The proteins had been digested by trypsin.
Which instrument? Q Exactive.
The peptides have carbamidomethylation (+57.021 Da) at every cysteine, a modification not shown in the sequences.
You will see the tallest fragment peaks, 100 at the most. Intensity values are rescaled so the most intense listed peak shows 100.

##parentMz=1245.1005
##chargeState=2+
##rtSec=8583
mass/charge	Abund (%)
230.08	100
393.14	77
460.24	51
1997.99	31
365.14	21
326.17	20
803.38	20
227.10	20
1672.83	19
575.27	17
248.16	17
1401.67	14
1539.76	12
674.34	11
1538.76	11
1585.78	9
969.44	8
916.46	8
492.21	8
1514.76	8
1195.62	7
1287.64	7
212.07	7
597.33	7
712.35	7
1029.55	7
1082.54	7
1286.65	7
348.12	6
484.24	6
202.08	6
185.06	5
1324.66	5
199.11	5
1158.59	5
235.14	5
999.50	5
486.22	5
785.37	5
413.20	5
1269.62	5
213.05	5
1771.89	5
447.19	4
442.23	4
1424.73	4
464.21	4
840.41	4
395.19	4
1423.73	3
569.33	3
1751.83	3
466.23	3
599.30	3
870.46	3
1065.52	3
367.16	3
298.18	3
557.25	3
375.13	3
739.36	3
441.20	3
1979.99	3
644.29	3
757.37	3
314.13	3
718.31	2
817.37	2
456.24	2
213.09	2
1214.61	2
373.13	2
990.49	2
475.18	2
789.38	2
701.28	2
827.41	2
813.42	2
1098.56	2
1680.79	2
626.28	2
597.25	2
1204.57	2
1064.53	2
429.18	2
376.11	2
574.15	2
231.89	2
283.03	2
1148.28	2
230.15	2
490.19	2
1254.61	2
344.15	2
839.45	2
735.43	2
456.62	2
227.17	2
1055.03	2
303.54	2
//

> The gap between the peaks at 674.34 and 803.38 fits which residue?
Gap 129.04: glutamate (E), residue mass 129.04.

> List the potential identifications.
- DNYVPEVSALDQELIEVDPDTK, 0.99

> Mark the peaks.
199.11 (int(PE-CO)) | 202.08 (a2) | 212.07 (b2-H2O) | 213.05 (b2-NH3) | 213.09 (int(DP)) | 227.10 (int(PE)) | 227.17 (int(LI)) | 230.08 (b2) | 230.15 (y2-H2O) | 248.16 (y2) | 314.13 (int(PDT)) | 326.17 (int(VPE)) | 344.15 (int(EVD)) | 365.14 (a3) | 373.13 (int(DQE)) | 375.13 (b3-H2O) | 376.11 (b3-NH3) | 393.14 (b3) | 413.20 (int(PEVS)) | 441.20 (int(EVDP)) | 442.23 (y4-H2O) | 460.24 (y4) | 464.21 (a4) | 475.18 (b4-NH3) | 484.24 (int(PEVSA)) | 486.22 (int(LDQE)) | 492.21 (b4) | 557.25 (y5-H2O) | 575.27 (y5) | 597.33 (int(PEVSAL)) | 674.34 (y6) | 701.28 (b6-NH3) | 718.31 (b6) | 785.37 (y7-H2O) | 803.38 (y7) | 817.37 (b7) | 916.46 (y8) | 990.49 (y18-H2O++) | 999.50 (y18++) | 1029.55 (y9) | 1158.59 (y10) | 1269.62 (y11-NH3) | 1286.65 (y11) | 1287.64 (y11 13C) | 1401.67 (y12) | 1514.76 (y13) | 1585.78 (y14) | 1672.83 (y15) | 1771.89 (y16) | 1979.99 (y18-H2O) | 1997.99 (y18)